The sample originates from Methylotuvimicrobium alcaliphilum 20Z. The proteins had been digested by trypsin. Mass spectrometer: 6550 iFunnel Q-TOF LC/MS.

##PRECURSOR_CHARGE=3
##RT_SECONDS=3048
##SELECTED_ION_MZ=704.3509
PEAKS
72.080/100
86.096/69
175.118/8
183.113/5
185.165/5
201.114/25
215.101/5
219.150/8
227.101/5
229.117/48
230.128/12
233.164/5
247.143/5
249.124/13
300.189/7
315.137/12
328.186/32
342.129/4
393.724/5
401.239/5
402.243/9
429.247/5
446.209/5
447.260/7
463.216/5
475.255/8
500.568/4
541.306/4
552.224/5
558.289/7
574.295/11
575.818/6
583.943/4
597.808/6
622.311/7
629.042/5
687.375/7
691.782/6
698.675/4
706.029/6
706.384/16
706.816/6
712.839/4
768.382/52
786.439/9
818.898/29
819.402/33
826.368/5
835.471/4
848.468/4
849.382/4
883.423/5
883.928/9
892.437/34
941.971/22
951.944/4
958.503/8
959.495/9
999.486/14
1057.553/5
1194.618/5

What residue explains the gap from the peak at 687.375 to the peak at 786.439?
Here the gap is 99.064, a match for valine (V) with its residue mass of 99.068.

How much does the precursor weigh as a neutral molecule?
The value is 2110.031 Da, the product of (m/z − 1.00728) and 3.

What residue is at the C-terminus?
R = arginine.

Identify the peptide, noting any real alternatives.
IDVFTPEDHVGDVIGDLNR, secure, 99%

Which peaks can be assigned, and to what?
Imm-V 72.080
Imm-L/I 86.096
y1 175.118
DV internal 215.101
VF-CO internal 219.150
PE internal 227.101
b2 229.117
VF internal 247.143
FT internal 249.124
a3 300.189
b3 328.186
PED internal 342.129
y7++ 393.724
y3 402.243
a4 447.260
DVFT internal 463.216
b4 475.255
b5-H2O 558.289
y5 574.295
y11++ 597.808
y6 687.375
prec-NH3+++ 698.675
b13++ 712.839
y14++ 768.382
y7 786.439
y15++ 818.898
y15++ isotope 819.402
y16-H2O++ 883.423
y16-NH3++ 883.928
y16++ 892.437
y17++ 941.971
y9 958.503
y18++ 999.486
y10 1057.553
y11 1194.618

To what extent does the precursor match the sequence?
Calculation gives m/z 704.3516, hence an error of -1.1 ppm.